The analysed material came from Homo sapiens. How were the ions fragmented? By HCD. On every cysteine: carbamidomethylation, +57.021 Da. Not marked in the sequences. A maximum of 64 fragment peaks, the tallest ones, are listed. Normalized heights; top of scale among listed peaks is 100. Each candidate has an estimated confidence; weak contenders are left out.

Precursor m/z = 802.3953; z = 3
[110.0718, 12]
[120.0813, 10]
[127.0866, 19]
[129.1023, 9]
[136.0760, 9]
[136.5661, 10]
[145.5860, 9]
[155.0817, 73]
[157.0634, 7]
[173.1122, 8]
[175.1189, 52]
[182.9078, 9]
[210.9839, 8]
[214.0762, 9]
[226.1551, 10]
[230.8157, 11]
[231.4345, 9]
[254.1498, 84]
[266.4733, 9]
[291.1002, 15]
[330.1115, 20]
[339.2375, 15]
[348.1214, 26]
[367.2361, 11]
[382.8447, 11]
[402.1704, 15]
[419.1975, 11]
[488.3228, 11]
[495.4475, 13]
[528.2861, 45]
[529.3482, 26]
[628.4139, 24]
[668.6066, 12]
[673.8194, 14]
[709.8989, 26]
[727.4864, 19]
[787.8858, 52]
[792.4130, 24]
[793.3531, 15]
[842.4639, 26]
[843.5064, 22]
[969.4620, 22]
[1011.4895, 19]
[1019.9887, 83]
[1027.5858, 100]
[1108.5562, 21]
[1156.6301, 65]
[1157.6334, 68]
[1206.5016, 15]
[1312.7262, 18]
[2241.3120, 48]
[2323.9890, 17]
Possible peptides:
  GPVLTTFDHTLDHESLNPGAQR (prob. 0.90)
Mods: none
Chemical formula: C104H161N31O35
Calculated mass: 2404.1771 Da
Source protein: Hexokinase-3 (HK3, P52790)
Neutral mass: 2404.164 Da
Residues whose order the peaks leave open: G1-P2, T6-D8, H9-D12, H13-E14, S15-N17, P18-Q21
Peak annotations:
110.0718 → immonium H
120.0813 → immonium F
127.0866 → a2
155.0817 → b2
175.1189 → y1
226.1551 → a3
254.1498 → b3
339.2375 → a4
367.2361 → b4
528.2861 → y5
787.8858 → y14++
842.4639 → y8
969.4620 → y17++
1019.9887 → y18++
1108.5562 → y10